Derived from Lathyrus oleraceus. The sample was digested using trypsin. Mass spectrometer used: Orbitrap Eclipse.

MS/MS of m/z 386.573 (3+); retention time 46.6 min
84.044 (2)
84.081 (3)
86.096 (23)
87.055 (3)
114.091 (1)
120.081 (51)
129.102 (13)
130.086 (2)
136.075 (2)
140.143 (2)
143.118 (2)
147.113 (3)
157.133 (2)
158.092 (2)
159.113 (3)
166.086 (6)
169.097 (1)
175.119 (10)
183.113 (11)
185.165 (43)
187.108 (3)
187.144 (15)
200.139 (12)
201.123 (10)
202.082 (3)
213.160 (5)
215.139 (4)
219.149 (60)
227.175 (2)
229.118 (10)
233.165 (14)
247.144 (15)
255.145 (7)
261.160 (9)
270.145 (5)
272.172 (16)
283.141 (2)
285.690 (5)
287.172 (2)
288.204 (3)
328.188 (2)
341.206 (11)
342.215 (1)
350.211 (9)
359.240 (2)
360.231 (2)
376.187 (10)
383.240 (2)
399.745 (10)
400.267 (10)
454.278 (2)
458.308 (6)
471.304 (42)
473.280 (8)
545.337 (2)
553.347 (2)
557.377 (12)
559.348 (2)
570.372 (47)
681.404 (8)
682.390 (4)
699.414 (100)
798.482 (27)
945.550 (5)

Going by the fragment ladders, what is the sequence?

The precursor appears at m/z 386.573 with charge 3+; its neutral mass is 1156.697 Da.

y series, reading in from the C-terminus, initial value water plus a proton (19.018):
y1 175.119: +156.101 = R
y2 272.172: +97.053 = P
y3 400.267: +128.095 = K
y4 471.304: +71.037 = A
y5 570.372: +99.068 = V
y6 699.414: +129.042 = E
y7 798.482: +99.068 = V
y8 945.550: +147.068 = F
Beyond the last y ion, up to the whole peptide (MH+): 212.15 = a gap consistent with L/I + V

The b series goes from the N-terminus, and its starting value is a proton (1.007):
b2 213.160: +212.153 = a gap consistent with L/I + V
b3 360.231: +147.071 = F

So far the sequence reads [212.153 Da]FVEVAKPR, with masses in place of the unread parts.

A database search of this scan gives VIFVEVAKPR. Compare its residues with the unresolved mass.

- VI: calculated 212.152, observed 212.153
Total: 1156.697 Da calculated, 1156.697 Da from the precursor.

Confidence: 99%
Peak labels: 175.119 = y1 | 272.172 = y2 | 400.267 = y3 | 471.304 = y4 | 570.372 = y5 | 285.690 = y5^2 | 699.414 = y6 | 350.211 = y6^2 | 798.482 = y7 | 399.745 = y7^2 | 945.550 = y8 | 473.280 = y8^2 | 213.160 = b2 | 360.231 = b3 | 158.092 = y1-NH3 | 255.145 = y2-NH3 | 383.240 = y3-NH3 | 454.278 = y4-NH3 | 553.347 = y5-NH3 | 681.404 = y6-H2O | 682.390 = y6-NH3 | 341.206 = y6-H2O^2 | 342.215 = b3-H2O | 185.165 = a2 | 200.139 = internal AK | 201.123 = internal VE-CO | 219.149 = internal FV-CO | 229.118 = internal VE | 233.165 = internal IF-CO | 247.144 = internal FV | 261.160 = internal IF | 328.188 = internal VEV | 376.187 = internal FVE | 84.044 = imm. E-H2O | 84.081 = imm. K-NH3 | 86.096 = imm. L/I | 120.081 = imm. F